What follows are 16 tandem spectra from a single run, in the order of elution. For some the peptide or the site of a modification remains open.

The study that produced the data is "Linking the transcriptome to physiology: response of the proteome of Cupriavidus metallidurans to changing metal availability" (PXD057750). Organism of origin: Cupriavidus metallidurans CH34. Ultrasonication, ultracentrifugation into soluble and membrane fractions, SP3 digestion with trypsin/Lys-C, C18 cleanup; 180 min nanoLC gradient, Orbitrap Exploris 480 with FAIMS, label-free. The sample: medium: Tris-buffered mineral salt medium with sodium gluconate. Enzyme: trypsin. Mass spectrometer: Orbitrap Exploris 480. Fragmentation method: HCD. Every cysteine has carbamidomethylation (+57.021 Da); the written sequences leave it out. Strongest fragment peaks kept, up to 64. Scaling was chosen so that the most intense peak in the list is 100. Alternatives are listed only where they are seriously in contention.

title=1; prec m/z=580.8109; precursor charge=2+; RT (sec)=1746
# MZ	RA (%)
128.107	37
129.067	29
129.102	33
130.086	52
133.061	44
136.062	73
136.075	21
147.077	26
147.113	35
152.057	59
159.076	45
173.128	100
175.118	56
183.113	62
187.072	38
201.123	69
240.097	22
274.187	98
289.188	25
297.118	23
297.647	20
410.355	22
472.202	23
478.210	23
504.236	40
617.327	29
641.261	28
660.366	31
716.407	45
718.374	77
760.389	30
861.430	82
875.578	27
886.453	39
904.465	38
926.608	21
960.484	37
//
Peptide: VTVTNEEVAAK
Match probability: 95%
Alternatives: none in contention
Calculated monoisotopic mass: 1159.6085 Da
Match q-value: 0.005
Source protein: Sulfatase (yidJ, Q1LME5)
Fragment assignments: y1-18 (129.10) | y1-17 (130.09) | y1 (147.11) | a2 (173.13) | b2-18 (183.11) | b2 (201.12) | y3 (289.19) | int. NEEV (472.20) | y7 (760.39) | y8 (861.43)

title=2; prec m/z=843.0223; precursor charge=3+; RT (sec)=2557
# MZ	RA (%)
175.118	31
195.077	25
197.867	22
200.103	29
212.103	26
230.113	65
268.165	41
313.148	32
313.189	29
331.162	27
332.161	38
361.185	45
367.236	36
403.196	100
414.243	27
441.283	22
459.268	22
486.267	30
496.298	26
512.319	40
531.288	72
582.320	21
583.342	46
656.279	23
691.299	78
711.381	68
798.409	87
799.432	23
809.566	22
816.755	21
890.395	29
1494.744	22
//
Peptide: unknown

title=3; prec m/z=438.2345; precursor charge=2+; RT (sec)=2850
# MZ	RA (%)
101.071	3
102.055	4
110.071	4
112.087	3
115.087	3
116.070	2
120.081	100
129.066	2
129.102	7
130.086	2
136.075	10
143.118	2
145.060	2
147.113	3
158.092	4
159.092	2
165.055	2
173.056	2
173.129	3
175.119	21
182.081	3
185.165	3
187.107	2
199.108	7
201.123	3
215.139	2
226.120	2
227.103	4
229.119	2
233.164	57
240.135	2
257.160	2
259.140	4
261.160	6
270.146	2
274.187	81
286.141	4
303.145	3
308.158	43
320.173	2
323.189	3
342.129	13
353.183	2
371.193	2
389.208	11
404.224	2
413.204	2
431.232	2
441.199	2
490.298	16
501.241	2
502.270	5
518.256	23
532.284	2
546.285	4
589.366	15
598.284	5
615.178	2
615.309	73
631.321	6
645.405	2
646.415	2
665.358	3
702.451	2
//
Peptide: FLPEDVR
Match probability: 80%
Alternatives: none in contention
Fragment assignments: immonium E (102.06) | immonium R-17 (112.09) | immonium F (120.08) | y1-17 (158.09) | y1 (175.12) | int. PE-28 (199.11) | int. PE (227.10) | a2 (233.16) | y2-17 (257.16) | b2 (261.16) | y2 (274.19) | y5^2+ (308.16) | int. PED (342.13) | int. PEDV (441.20) | y4 (518.26) | y5-17 (598.28) | y5 (615.31)
Probably mixed in: GDIVTLTR [z=2] - b2 (173.06) | b3 (286.14) | y4 (490.30) | y5 (589.37) | y6 (702.45)

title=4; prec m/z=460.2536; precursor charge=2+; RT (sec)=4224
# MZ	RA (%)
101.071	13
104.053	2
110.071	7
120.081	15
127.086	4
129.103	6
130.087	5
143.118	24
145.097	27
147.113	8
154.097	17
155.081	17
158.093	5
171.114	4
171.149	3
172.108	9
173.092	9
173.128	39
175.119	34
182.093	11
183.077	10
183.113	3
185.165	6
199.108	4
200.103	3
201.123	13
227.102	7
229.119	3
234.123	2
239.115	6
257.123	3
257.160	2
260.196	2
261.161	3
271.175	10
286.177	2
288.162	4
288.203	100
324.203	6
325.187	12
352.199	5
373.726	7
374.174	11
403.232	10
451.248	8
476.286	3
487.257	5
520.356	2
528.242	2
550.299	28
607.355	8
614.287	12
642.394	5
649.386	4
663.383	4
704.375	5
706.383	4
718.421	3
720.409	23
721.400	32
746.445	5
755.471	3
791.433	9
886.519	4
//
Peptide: QALM(ox)TALR
Match probability: 45%
Alternatives: none in contention
Fragment assignments: a1 (101.07) | immonium M (104.05) | y1-17 (158.09) | a2 (172.11) | y1 (175.12) | b2-18 (182.09) | b2-17 (183.08) | b2 (200.10) | y2-17 (271.18) | int. TAL (286.18) | y2 (288.20) | y6-17^2+ (352.20) | parent-18^2+ (451.25) | y6 (720.41)

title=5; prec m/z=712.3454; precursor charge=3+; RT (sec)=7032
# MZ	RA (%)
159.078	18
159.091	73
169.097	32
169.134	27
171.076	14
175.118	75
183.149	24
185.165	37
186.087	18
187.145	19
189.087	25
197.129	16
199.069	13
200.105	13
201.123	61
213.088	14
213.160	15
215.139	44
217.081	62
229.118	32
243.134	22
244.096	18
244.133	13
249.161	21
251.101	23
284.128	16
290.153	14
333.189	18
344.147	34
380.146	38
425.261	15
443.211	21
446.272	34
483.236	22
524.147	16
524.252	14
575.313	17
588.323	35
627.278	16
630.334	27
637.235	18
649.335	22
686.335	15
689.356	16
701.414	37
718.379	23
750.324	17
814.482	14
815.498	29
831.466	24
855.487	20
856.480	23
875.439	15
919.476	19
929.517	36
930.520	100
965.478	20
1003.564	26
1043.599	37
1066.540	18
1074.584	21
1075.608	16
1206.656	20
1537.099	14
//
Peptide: no peptide assigned

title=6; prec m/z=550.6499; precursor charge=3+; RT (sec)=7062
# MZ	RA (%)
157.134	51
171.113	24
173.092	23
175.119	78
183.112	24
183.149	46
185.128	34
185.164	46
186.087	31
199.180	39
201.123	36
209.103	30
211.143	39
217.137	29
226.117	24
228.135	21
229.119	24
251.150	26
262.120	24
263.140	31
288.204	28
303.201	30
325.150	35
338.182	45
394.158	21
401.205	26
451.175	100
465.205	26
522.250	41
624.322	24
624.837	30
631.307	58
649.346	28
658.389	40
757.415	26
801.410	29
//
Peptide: unidentified

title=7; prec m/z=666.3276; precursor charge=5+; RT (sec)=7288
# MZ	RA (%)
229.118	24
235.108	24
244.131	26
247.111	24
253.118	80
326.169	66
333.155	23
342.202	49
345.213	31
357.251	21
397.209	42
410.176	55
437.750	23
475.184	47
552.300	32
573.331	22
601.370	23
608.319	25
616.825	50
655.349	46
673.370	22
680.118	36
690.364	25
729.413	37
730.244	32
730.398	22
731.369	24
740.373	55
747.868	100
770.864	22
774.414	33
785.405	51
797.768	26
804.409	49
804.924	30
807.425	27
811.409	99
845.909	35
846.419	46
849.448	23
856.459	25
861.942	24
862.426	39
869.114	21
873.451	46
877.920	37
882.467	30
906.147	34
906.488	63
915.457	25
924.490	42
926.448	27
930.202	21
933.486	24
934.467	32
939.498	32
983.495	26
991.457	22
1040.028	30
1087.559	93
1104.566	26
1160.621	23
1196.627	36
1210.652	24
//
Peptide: LVEVPFDDAAAFANINTLDELHM(ox)HESEKR
Match probability: 60%
Alternatives: none in contention
Fragment assignments: b3 (342.20) | y6 (785.41) | y14^2+ (877.92) | b8 (915.46) | y15^2+ (934.47) | y16^2+ (991.46)

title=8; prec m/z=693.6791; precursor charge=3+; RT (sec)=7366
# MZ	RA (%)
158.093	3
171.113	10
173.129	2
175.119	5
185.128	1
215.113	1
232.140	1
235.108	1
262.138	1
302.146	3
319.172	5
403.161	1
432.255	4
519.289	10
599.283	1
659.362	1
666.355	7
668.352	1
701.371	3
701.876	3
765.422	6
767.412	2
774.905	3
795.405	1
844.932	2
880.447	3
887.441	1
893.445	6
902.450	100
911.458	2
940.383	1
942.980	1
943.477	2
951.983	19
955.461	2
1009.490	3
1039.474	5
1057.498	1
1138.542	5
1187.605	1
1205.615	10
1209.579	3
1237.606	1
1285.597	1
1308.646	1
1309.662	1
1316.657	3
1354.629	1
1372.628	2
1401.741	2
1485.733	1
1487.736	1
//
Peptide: no reliable match

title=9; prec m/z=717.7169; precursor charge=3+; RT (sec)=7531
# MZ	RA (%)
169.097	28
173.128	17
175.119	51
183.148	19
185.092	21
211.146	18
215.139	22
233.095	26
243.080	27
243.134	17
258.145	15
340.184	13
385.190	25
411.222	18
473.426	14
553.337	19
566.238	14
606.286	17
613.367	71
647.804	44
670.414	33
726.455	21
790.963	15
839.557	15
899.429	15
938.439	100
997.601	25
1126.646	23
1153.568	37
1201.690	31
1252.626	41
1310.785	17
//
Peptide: ESAHFQHLGFGTIIPLLDR
Match probability: 90%
Alternatives: none in contention
Calculated monoisotopic mass: 2150.1273 Da
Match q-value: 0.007
Source protein: Antibiotic biosynthesis monooxygenase (Rmet_5441, Q1LC26)
Fragment assignments: y1 (175.12) | b11^2+ (606.29) | y5 (613.37) | b12-18^2+ (647.80) | y6 (726.46) | y9 (997.60) | y10-18 (1126.65) | y11 (1201.69)

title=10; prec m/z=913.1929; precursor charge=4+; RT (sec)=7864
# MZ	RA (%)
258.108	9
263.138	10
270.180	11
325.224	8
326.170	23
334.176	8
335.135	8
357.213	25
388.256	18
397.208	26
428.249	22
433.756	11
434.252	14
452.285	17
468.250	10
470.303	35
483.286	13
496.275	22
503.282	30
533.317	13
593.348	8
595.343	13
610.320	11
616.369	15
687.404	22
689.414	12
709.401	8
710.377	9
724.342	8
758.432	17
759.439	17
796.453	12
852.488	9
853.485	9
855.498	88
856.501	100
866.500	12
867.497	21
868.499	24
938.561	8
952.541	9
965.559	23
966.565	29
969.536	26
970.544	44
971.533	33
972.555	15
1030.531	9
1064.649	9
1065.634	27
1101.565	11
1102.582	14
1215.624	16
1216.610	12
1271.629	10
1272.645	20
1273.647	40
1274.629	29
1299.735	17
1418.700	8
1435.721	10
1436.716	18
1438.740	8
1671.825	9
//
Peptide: unknown

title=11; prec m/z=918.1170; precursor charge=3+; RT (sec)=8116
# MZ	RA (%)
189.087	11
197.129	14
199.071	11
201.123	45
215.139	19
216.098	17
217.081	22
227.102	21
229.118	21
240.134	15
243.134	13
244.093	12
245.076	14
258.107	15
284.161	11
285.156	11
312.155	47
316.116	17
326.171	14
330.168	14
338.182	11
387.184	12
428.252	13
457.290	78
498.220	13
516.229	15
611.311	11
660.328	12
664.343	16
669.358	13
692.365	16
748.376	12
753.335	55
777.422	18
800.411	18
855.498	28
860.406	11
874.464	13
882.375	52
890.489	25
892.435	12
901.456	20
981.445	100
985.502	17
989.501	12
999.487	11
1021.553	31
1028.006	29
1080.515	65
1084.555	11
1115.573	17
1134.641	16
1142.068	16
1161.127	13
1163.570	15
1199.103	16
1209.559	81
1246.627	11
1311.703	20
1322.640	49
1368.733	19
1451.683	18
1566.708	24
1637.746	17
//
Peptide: DTLYSSGVFDLDAGPVTITMPDPGKR
Match probability: 90%
Alternatives: none in contention
Calculated monoisotopic mass: 2751.3425 Da
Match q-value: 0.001
Source protein: DUF1254 domain-containing protein (Rmet_5225, Q1LCP2)
Fragment assignments: a2 (189.09) | b2-18 (199.07) | b2 (217.08) | int. DAG (244.09) | b3-18 (312.16) | b3 (330.17) | y4 (457.29) | y6 (669.36) | y7 (800.41) | y8 (901.46) | y10 (1115.57) | y12 (1311.70) | y13 (1368.73) | b16 (1637.75)

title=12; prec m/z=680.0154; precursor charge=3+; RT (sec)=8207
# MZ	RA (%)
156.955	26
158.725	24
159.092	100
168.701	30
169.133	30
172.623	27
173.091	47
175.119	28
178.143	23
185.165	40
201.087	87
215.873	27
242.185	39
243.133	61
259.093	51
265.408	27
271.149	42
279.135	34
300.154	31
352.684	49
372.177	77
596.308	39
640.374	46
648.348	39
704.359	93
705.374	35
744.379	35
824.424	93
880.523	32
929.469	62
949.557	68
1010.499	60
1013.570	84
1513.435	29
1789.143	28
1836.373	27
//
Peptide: NRPEVLDWVNAVFDHAR
Match probability: 90%
Alternatives: none in contention
Calculated monoisotopic mass: 2037.0181 Da
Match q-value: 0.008
Source protein: DNA 3'-5' helicase (addA, Q1LLG6)
Fragment assignments: immonium W (159.09) | y1 (175.12) | b2 (271.15) | b5 (596.31) | y6 (744.38) | b7 (824.42) | y8 (929.47) | b8 (1010.50)

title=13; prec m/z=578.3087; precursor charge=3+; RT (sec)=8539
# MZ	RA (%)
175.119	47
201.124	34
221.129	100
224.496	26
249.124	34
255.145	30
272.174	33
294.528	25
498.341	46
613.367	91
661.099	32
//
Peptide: TFEVSLDNTLDLLPR
Match probability: 90%
Alternatives: none in contention
Calculated monoisotopic mass: 1731.9043 Da
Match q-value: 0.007
Source protein: Indole-3-glycerol phosphate synthase (trpC, Q1LIH3)
Fragment assignments: y1 (175.12) | int. SL (201.12) | a2 (221.13) | b2 (249.12) | y2-17 (255.15) | y2 (272.17) | y4 (498.34) | y5 (613.37)

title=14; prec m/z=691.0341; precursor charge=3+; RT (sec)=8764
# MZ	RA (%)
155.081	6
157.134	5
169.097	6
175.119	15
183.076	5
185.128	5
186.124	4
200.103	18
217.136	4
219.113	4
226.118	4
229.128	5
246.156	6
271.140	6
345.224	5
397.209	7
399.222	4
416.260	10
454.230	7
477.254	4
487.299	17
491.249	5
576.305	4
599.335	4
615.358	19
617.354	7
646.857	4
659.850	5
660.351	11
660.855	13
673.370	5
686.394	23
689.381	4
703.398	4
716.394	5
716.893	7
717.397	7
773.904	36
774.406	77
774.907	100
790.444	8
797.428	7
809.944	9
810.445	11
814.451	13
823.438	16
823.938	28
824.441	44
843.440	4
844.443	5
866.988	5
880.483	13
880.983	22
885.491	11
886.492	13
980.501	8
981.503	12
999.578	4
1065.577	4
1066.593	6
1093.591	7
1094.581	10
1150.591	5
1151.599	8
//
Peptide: unknown
Seems to contain ions of: FAEIRPEHIGPALDVLLAQAQAAVAR [z=4] - y1 (175.12) | b2 (219.11) | y2 (246.16) | y3 (345.22) | y4 (416.26) | y5 (487.30) | y6 (615.36) | y7 (686.39) | y8 (814.45) | b7 (843.44) | y9 (885.49) | b8 (980.50)

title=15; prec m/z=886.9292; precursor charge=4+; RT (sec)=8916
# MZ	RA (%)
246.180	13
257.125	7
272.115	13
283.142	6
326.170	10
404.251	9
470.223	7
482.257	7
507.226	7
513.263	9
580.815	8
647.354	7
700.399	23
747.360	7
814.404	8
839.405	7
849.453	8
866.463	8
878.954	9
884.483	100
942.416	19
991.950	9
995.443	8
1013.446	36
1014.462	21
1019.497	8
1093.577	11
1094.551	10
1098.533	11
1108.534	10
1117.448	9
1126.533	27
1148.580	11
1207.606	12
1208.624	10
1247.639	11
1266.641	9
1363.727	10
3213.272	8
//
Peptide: none found

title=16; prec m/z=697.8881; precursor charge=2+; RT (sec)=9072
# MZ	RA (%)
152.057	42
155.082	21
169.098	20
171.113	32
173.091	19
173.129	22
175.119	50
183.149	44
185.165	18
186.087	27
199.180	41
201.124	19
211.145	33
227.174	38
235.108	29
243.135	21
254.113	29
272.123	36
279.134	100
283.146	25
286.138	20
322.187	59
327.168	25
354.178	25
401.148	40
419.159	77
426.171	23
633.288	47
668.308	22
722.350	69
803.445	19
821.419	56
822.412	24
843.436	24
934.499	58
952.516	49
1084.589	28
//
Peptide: FSLLLVGIDDFR
Match probability: 95%
Alternatives: none in contention
Calculated monoisotopic mass: 1393.7606 Da
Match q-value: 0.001
Source protein: Diguanylate cyclase/phosphodiesterase (Rmet_3974, Q1LG84)
Fragment assignments: y1 (175.12) | b2 (235.11) | int. GID (286.14) | y2 (322.19) | y6 (722.35) | y7 (821.42) | y8 (934.50)